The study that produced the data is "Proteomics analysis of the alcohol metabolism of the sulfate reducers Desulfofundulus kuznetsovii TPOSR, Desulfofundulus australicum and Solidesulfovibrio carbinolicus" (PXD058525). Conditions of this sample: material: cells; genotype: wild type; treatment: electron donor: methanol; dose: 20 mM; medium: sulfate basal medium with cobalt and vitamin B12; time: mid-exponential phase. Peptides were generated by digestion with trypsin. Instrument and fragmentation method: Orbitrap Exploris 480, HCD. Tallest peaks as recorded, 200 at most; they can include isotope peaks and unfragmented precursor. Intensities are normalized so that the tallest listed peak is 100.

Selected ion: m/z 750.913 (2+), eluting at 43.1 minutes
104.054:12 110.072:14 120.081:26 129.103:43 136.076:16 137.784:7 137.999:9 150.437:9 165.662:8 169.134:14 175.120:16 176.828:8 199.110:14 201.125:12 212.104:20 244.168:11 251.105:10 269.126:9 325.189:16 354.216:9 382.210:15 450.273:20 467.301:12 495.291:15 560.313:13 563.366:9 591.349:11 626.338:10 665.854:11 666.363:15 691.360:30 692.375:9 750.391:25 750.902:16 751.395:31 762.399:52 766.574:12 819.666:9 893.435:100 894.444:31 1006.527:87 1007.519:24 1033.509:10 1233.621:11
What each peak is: 175.12 (y1), 560.31 (y5), 691.36 (y6), 762.40 (y7), 893.44 (y8), 1006.53 (y9), 1233.62 (y11), 665.85 (y12++), 382.21 (b4), 495.29 (b5), 591.35 (b6-NH3), 354.22 (a4), 467.30 (a5), 750.90 (precursor++), 212.10 (internal PN), 269.13 (internal GPN), 325.19 (internal PNL), 104.05 (M immonium), 894.44 (y8 M+1)
Peptide matches:
#1 LGPNLLMAMTGNIR | confident
Elemental formula: C64H113N19O18S2
Intensity explained: 56%
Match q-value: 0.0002
Protein: ABC transporter permease (C3Y92_01155, A0A4P6HXE2)
Neutral mass: 1499.811 Da
Residues the ladder does not order: L1-G2, T10-I13